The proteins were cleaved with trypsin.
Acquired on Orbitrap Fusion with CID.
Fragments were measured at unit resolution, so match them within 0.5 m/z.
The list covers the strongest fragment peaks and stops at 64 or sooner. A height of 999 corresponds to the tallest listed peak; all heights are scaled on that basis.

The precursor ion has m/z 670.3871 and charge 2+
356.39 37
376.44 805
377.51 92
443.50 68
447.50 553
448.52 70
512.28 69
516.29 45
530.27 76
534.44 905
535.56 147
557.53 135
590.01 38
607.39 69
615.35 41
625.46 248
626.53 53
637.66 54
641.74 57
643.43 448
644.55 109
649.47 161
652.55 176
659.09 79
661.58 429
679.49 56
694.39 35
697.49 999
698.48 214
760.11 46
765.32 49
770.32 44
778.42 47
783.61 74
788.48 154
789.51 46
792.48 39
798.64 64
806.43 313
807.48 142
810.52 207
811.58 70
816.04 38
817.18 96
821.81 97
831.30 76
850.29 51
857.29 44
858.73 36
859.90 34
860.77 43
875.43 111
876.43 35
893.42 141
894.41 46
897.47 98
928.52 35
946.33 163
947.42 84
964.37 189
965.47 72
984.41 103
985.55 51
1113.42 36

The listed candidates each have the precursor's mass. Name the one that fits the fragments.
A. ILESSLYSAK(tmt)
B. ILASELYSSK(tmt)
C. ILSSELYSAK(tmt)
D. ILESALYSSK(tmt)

ILESSLYSAK(tmt), listed as A. In terms of matched b and y ions, the counts are 16 for A, 4 for B, 12 for C and 8 for D.

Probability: 0.99
Identified fragments: 697.49 (y(4)+); 534.44 (y(3)+); 376.44 (y(1)+); 447.50 (y(2)+); 643.43 (b(6)+); 661.58 (precursor-H2O++); 806.43 (b(7)+); 625.46 (b(6)-H2O+); 698.48 (y(4)+ isotope); 810.52 (y(5)+); 964.37 (b(9)+); 788.48 (b(7)-H2O+); 535.56 (y(3)+ isotope); 807.48 (b(7)+ isotope); 893.42 (b(8)+); 557.53 (y(8)++); 875.43 (b(8)-H2O+); 644.55 (b(6)+ isotope); 984.41 (y(7)+); 897.47 (y(6)+); 377.51 (y(1)+ isotope); 530.27 (b(5)+); 965.47 (b(9)+ isotope); 811.58 (y(5)+ isotope); 448.52 (y(2)+ isotope); 512.28 (b(5)-H2O+); 679.49 (y(4)-H2O+); 626.53 (b(6)-H2O+ isotope); 985.55 (y(7)+ isotope); 778.42 (a(7)+); 789.51 (b(7)-H2O+ isotope); 894.41 (b(8)+ isotope); 516.29 (y(3)-H2O+); 615.35 (a(6)+); 792.48 (y(5)-H2O+); 356.39 (b(3)+); 876.43 (b(8)-H2O+ isotope)